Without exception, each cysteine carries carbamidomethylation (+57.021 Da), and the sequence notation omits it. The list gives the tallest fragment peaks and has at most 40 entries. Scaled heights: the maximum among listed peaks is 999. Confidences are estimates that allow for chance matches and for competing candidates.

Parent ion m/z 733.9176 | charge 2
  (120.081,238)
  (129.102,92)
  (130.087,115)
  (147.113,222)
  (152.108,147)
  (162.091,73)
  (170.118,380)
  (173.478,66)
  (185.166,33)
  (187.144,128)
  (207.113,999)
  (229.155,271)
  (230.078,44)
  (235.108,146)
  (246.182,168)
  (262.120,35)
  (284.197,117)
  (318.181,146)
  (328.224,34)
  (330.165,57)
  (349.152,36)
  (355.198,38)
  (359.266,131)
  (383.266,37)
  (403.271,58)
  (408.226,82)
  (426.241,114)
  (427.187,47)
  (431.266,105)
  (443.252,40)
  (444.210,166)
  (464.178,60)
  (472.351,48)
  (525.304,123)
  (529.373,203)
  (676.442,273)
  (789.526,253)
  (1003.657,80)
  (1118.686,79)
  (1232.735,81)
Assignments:
147.113 → y1 +K
246.182 → y2 +V
359.266 → y3 +L
472.351 → y4 +L
529.373 → y5 +G
676.442 → y6 +F
789.526 → y7 +L
1003.657 → y8 +K(hib)
1118.686 → y9 +D
1232.735 → y10 +N
235.108 → b2 +SF
349.152 → b3 +N
464.178 → b4 +D
129.102 → y1-18
130.087 → y1-17
229.155 → y2-17
207.113 → a2
230.078 → ND internal
262.120 → FN internal
284.197 → GLL internal
318.181 → LFG internal
328.224 → K(hib)L internal
330.165 → DK(hib) internal
383.266 → GLLV internal
431.266 → LFGL internal
443.252 → DK(hib)L internal
444.210 → NDK(hib) internal
120.081 → imm. F
Top hit: SFNDK(hib)LFGLLVK
Posterior probability: 90%
PTMs: hydroxyisobutyrylation on K5 | Molecular formula: C70H111N15O19 | Precursor error: +1.8 ppm | Bonds covered: 10 of 11 | From protein: Vesicle-fusing ATPase (Nsf, P46460) | Location: 139-150 | Taxon: Mus musculus | Precursor neutral mass: 1465.821 Da | Order not shown by the fragments: S1-F2

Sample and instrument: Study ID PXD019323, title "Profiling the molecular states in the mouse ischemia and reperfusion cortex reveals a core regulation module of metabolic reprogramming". Sample species: Mus musculus. enzyme=trypsin. Instrument = Q Exactive Plus; fragmentation = HCD.